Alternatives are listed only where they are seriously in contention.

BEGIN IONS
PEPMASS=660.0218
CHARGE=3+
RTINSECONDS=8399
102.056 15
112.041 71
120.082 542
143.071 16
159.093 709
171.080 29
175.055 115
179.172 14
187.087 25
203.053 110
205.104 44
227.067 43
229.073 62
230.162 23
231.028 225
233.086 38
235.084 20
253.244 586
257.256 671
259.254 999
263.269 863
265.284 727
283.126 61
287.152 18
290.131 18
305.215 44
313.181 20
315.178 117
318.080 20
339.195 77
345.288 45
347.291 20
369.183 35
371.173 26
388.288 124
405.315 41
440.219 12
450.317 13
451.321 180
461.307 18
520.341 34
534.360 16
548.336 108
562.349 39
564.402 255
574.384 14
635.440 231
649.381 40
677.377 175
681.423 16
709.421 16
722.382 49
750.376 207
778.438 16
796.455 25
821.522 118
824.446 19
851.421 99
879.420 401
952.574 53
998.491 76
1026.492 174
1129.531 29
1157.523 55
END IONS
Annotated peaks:
- 102.056: imm. E
- 120.082: imm. F
- 159.093: imm. W
- 175.055: a1+
- 305.215: intact tag
- 318.080: b2+
- 440.219: b4++
- 451.321: y1+
- 564.402: y2+
- 635.440: y3+
- 677.377: internal DK(tmtpro)E
- 709.421: internal K(tmtpro)EF
- 722.382: a3+
- 750.376: b3+
- 821.522: y4+
- 824.446: internal DK(tmtpro)EF
- 851.421: a4+
- 879.420: b4+
- 952.574: y5+
- 998.491: a5+
- 1026.492: b5+
- 1129.531: a6+
- 1157.523: b6+
First choice: (ac)-C(cam)DK(tmtpro)EFMWALK(tmtpro) (very strong, 99%)
Formula: C78[13C]14H142N16[15N]4O23S2 | Bond coverage: 8 of 9 | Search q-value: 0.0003 | Source protein: Myotrophin (Mtpn, A0A8C2QDS1) | Organism: Cricetulus griseus | Neutral mass: 1977.044 Da

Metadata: The biological material was derived from Cricetulus griseus. Experimental condition: run type: fraction series; strain: CHO-K1 GS; material: cells; extract: tryptic peptides, high pH reversed-phase fraction; fraction: fraction 3. The protein sample was treated with trypsin for digestion. The instrument in this experiment was timsTOF Pro.